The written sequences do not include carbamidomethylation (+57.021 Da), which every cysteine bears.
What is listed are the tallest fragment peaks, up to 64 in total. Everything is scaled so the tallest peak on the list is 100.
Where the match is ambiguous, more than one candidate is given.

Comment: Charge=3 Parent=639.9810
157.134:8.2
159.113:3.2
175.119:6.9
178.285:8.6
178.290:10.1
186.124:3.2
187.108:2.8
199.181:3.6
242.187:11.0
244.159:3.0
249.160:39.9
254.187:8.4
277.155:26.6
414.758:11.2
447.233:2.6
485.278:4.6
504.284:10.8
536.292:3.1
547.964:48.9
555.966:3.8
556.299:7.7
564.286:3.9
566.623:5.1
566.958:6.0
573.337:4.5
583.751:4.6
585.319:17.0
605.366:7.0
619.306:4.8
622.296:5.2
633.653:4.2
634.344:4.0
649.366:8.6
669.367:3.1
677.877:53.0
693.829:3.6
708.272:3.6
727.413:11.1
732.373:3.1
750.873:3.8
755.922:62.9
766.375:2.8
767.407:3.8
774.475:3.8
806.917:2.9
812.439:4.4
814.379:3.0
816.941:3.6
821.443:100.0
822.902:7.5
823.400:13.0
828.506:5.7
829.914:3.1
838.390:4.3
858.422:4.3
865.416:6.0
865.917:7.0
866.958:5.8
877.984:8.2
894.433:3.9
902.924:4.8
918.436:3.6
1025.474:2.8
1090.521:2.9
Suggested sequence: IPADHM[Oxidation]VLMAGFTAGNEK
Probability correct: 0.85
Mods: oxidation on M6
Mass error: +4.5 ppm
Bonds covered: 6 of 17
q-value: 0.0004
From protein: Bifunctional aspartokinase/homoserine dehydrogenase 1 (thrA, P00561)
Position in protein: 179-196
Residues whose order the peaks leave open: P2-L8, T13-K18
Ion assignments: 254.187 a3; 447.233 b8²⁺; 619.306 y6; 766.375 y7; 823.400 y8; 894.433 y9; 902.924 y17²⁺; 1025.474 y10

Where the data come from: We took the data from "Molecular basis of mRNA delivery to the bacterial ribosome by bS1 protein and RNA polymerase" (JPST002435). Species: Escherichia coli. Sample details: fraction: peptide SEC fraction 9. Proteolysis was carried out with trypsin. Mass spectrometer: Orbitrap Fusion Lumos. Fragmentation method: HCD.